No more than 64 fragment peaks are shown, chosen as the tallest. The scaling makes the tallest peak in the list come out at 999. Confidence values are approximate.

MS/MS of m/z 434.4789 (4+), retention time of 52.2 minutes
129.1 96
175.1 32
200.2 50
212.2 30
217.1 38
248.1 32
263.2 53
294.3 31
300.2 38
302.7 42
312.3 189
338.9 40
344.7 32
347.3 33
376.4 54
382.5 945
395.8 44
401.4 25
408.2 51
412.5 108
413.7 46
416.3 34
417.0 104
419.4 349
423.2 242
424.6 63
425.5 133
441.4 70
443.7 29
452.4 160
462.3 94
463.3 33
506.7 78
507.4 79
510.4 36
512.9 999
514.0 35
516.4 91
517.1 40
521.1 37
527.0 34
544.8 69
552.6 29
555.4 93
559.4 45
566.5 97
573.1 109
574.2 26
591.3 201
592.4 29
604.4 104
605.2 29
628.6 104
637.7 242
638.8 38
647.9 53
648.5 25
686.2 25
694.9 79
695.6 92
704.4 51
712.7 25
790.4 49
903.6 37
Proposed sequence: AKFDELKIWYEHR (near certain)
Molecular formula: C82H119N21O21
Calculated monoisotopic mass: 1733.8889 Da
Precursor mass error: -1.4 ppm
Backbone bonds with an ion: 12 of 12
Measured neutral mass: 1733.886 Da
Stretches of unproven order: none
Explained peaks: y11 3+ at 512.9, y8 3+ at 382.5, y9-H2O 3+ at 419.4, y9 2+ at 637.7, b5 at 591.3, y2 at 312.3, y6 2+ at 452.4, y9 3+ at 425.5, y8 2+ at 573.1, b7 2+ at 417.0, y4 at 604.4, y9-H2O 2+ at 628.6, b9 2+ at 566.5, b4 at 462.3, y12 3+ at 555.4, y7 2+ at 516.4, y3 at 441.4, b10 2+ at 647.9, b6 at 704.4, b2 at 200.2, y5 at 790.4, y5 2+ at 395.8, y4 2+ at 302.7, y6 at 903.6, b4 iso1 at 463.3, b3 at 347.3, y1 at 175.1, y2-H2O at 294.3, y4 iso1 at 605.2, b5 iso1 at 592.4

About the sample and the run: Source organism: Magallana gigas. The sample: material: gill mitochondria. Proteins were cut into peptides with trypsin. Fragmentation mode: CID. Fragment masses are of low resolution, good to about 0.5 m/z.